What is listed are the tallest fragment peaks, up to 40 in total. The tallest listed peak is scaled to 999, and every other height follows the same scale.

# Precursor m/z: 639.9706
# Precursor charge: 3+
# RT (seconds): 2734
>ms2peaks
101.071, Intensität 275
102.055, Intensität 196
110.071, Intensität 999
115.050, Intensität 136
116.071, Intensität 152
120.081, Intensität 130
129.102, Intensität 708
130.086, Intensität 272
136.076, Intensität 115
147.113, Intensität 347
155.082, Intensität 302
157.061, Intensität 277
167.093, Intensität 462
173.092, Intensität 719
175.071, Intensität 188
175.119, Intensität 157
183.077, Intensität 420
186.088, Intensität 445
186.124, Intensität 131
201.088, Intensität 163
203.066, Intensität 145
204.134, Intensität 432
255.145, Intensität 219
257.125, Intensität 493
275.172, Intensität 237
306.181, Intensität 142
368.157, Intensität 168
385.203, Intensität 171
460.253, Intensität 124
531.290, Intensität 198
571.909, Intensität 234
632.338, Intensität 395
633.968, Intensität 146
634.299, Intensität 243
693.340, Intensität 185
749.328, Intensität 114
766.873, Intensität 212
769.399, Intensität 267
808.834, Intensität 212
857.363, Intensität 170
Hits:
- EAGQFGHDIH[Carbamidomethyl]HTAGQAGK - 40%
- EAGQFGH[Carbamidomethyl]DIHHTAGQAGK - 30%
Positional isomers that this scan does not fully resolve.
Neutral mass: 1916.890 Da
Fragment matches, assuming the first: immonium Q (101.071); a1 (102.055); immonium H (110.071); immonium F (120.081); y1-H2O (129.102); y1-NH3 (130.086); y1 (147.113); a2 (173.092); b2-H2O (183.077); internal GQ (186.088); y2-H2O (186.124); b2 (201.088); y2 (204.134); internal AGQ (257.125); y3 (275.172); b4-H2O (368.157); y8²⁺ (385.203); y5 (460.253); y6 (531.290); y7 (632.338); precursor-H2O³⁺ (633.968); precursor-NH3³⁺ (634.299); y13²⁺ (693.340); y14²⁺ (766.873); y8 (769.399)

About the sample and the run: The sample comes from Homo sapiens. Conditions of this sample: material: skin stratum corneum (tape strip); clinical group: actinic keratosis lesion. Enzyme: trypsin. Instrument: Q Exactive, HCD.